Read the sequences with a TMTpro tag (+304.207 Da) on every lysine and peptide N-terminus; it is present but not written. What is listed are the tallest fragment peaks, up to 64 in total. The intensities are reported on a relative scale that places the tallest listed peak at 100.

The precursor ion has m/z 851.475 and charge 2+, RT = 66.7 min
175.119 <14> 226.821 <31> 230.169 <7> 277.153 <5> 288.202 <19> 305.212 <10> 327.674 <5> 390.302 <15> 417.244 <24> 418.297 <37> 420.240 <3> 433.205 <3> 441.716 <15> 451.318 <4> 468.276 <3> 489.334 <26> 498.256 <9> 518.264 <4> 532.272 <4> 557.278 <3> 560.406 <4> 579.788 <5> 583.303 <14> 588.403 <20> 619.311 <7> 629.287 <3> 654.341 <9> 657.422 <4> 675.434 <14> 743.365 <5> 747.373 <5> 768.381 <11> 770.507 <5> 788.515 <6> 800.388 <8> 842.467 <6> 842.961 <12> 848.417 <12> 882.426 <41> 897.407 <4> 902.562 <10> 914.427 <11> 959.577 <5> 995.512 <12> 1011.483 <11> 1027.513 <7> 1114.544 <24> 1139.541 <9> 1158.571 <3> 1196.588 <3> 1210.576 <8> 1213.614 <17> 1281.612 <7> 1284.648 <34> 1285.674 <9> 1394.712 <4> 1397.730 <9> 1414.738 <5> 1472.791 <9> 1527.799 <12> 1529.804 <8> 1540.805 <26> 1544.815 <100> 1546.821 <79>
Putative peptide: LAVSLNGPNDEIR
Confidence: 0.99
Also possible: none close
PTMs: only the fixed ones; Molecular formula: C67[13C]7H125N19[15N]2O24; Calculated mass: 1700.9382 Da; Intensity explained: 42%; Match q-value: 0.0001; Protein's organism: Bdellovibrio bacteriovorus; Precursor neutral mass: 1700.935 Da
Peak labels:
y1	175.119
y2	288.202
cleaved tag	305.212
a1	390.302
y3	417.244
b1	418.297
b2	489.334
y4	532.272
a3	560.406
b3	588.403
y5-NH3	629.287
b4-H2O	657.422
b4	675.434
y6	743.365
b5-H2O	770.507
b5	788.515
y7	800.388
prec-H2O^2	842.467
prec-NH3^2	842.961
y8-NH3	897.407
b6	902.562
y8	914.427
b7	959.577
y9	1027.513
y10	1114.544
y11-NH3	1196.588
y11	1213.614
y12	1284.648
b11-NH3	1397.730
b11	1414.738

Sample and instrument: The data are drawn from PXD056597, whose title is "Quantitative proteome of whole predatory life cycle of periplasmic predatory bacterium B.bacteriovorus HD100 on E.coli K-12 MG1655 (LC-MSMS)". Species: Bdellovibrio bacteriovorus HD100. Sample details: strain: HD100 and K-12 MG1655; material: cell pellet; genotype: wild type; medium: Ca/HEPES buffer. The proteins underwent trypsin digestion. For these measurements the instrument was Orbitrap Fusion Lumos.